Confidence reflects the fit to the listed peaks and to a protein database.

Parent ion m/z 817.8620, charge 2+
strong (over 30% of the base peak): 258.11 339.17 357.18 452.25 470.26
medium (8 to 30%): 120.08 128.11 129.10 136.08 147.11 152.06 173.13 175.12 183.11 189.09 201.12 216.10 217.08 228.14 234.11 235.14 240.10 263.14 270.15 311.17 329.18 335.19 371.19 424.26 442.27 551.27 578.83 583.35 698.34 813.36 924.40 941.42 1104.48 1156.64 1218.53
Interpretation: VTSENYQDFTDSTK (prob. 99%)
Modified residues: none; Calculated monoisotopic mass: 1633.7108 Da; Share of listed intensity explained: 28%; Cleavages seen: 9 of 13; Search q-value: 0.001; Cleavage: one end was not made by the enzyme; Order taken from the database: V1-T2, S3-E4, T10-D11, S12-T13
Peak assignments:
147.11 y1
335.19 y3
551.27 y5
698.34 y6
813.36 y7
941.42 y8
1104.48 y9
1218.53 y10
201.12 b2
129.10 y1-H2O
924.40 y8-NH3
183.11 b2-H2O
270.15 b3-H2O
173.13 a2
120.08 Imm-F
136.08 Imm-Y

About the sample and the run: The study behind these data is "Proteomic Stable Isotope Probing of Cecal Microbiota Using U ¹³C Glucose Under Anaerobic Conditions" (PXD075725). Recorded for this sample: organism: mouse cecal microbiota; treatment: 100% U-13C glucose labelling; medium: deoxygenated M9 medium with 0.3 g/L sodium thioglycolate; setting: anaerobic incubation. The digesting enzyme was trypsin. Run on Orbitrap Fusion Lumos, fragmented with HCD.